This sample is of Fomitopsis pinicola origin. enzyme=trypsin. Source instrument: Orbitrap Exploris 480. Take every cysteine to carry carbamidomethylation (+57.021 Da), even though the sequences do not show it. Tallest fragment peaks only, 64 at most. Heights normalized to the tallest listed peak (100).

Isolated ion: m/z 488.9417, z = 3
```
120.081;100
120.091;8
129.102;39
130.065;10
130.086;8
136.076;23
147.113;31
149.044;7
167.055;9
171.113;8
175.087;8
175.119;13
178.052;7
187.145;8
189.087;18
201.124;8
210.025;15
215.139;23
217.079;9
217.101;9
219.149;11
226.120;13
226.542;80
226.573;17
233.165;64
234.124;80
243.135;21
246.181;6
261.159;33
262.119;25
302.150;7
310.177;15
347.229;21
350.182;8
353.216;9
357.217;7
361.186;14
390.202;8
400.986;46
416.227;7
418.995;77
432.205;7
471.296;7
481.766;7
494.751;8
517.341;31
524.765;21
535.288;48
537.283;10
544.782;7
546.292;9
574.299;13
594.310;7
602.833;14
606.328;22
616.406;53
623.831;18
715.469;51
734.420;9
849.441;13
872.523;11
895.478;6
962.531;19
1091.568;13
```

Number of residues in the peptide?
Residue count: 12.

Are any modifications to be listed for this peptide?
No, there is none to report.

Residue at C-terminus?
That is lysine (K).

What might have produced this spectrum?
IFLELDKAPQYK
Certainty: confident, 99%

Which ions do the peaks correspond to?
immonium F	120.081
y1-H2O	129.102
y1-NH3	130.086
immonium Y	136.076
y1	147.113
a2	233.165
b2	261.159
y2	310.177
int(FLE)	390.202
y7-H2O 2+	416.227
y8 2+	481.766
y4	535.288
y9-H2O 2+	537.283
y9 2+	546.292
y10-NH3 2+	594.310
y10 2+	602.833
y5	606.328
y6	734.420
y7	849.441
y8	962.531
y9	1091.568
Probably mixed in: NFVVGITVK, charge 2, m/z 488.80; its peaks: y2 246.181, b2 262.119, y3 347.229, b3 361.186, y6 616.406, y7 715.469